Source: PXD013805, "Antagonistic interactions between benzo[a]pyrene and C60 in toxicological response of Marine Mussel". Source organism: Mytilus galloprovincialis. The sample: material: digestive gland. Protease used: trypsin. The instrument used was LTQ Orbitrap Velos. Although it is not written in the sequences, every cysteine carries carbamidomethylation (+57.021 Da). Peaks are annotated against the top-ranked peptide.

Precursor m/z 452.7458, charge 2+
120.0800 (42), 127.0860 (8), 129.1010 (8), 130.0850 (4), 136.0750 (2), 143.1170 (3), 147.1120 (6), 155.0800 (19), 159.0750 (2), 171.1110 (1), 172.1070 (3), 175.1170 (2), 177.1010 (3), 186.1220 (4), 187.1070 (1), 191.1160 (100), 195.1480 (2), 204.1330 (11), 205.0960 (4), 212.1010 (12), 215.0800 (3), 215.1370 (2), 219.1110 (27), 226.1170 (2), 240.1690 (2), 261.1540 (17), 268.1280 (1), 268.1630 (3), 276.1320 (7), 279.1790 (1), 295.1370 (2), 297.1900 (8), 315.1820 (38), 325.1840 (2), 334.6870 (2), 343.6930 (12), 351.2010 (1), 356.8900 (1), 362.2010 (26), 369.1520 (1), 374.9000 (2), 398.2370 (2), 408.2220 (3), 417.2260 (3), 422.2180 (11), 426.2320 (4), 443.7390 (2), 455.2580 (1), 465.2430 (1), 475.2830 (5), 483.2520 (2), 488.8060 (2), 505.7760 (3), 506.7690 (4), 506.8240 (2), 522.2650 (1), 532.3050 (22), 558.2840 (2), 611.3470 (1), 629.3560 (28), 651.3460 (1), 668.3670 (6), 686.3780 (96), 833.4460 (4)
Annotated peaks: [(120.0800, "imm. F"), (127.0860, "int(GP-CO)"), (129.1010, "y1-H2O"), (130.0850, "y1-NH3"), (143.1170, "int(GL-CO)"), (147.1120, "y1"), (155.0800, "int(GP)"), (159.0750, "int(TG)"), (171.1110, "int(GL)"), (177.1010, "int(FG-CO)"), (186.1220, "y2-H2O"), (187.1070, "y2-NH3"), (191.1160, "a2"), (204.1330, "y2"), (205.0960, "int(FG)"), (212.1010, "int(GPG)"), (215.1370, "int(LT)"), (219.1110, "b2"), (261.1540, "y3"), (268.1630, "int(PGL)"), (276.1320, "b3"), (315.1820, "y7^2"), (325.1840, "int(GPGL)"), (334.6870, "y8-H2O^2"), (343.6930, "y8^2"), (362.2010, "y4"), (408.2220, "y9-H2O^2"), (417.2260, "y9^2"), (426.2320, "int(PGLTG)"), (443.7390, "p-H2O^2"), (475.2830, "y5"), (483.2520, "int(PGLTGG)"), (532.3050, "y6"), (611.3470, "y7-H2O"), (629.3560, "y7"), (668.3670, "y8-H2O"), (686.3780, "y8"), (833.4460, "y9")]
Interpretation: AFGPGLTGGK
Certainty: confident, 99%
Mods: none; Monoisotopic mass: 903.4814 Da; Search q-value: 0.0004; Source protein: Calponin-homology (CH) domain-containing protein (MGAL_10B092334B, A0A8B6CEG0); Location: 1294-1303; Measured neutral mass: 903.477 Da; Stretches of unproven order: none